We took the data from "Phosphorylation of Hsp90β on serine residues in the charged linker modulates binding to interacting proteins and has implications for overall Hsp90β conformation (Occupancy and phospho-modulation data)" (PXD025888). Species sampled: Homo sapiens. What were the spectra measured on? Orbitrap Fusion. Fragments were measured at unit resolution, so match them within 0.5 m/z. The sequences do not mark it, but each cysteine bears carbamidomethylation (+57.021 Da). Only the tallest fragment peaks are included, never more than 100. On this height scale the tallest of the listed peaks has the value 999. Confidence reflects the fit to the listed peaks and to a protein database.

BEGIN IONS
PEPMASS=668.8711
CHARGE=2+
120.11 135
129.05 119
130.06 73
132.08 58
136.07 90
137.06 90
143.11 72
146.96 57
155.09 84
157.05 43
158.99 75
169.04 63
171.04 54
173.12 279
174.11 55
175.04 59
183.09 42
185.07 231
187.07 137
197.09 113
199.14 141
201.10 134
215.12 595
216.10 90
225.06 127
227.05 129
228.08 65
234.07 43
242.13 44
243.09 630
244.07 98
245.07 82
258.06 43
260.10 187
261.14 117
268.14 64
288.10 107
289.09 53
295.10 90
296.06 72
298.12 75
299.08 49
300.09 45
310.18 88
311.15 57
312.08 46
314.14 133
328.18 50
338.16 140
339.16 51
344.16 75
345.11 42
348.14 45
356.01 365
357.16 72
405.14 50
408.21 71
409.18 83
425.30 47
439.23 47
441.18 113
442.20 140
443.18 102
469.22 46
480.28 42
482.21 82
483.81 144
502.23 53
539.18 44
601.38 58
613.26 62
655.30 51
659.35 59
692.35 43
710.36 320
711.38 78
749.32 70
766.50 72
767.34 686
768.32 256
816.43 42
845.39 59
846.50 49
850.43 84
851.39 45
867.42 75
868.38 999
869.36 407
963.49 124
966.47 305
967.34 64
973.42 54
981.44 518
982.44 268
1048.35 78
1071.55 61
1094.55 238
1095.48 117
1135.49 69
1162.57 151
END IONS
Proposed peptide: ELLLTGPGLEER(+10) (high)
Chemical formula: C52[13C]6H99N11[15N]4O20 | Theoretical neutral mass: 1335.7273 Da | Mass error: +0.2 ppm | Matched intensity: 54%
Interpreted peaks: 868.38 is y8; 767.34 is y7; 243.09 is b2; 215.12 is a2; 981.44 is y9; 869.36 is y8 isotope; 356.01 is y6++ or b3; 710.36 is y6; 982.44 is y9 isotope; 768.32 is y7 isotope; 1094.55 is y10; 185.07 is y1; 338.16 is b3-H2O; 314.14 is y2; 225.06 is b2-H2O; 963.49 is y9-H2O; 1095.48 is y10 isotope; 441.18 is a4; 443.18 is y3; 850.43 is y8-H2O; 711.38 is y6 isotope; 749.32 is y7-H2O; 613.26 is y5; 328.18 is a3; 469.22 is b4; 539.18 is y4-NH3; 692.35 is y6-H2O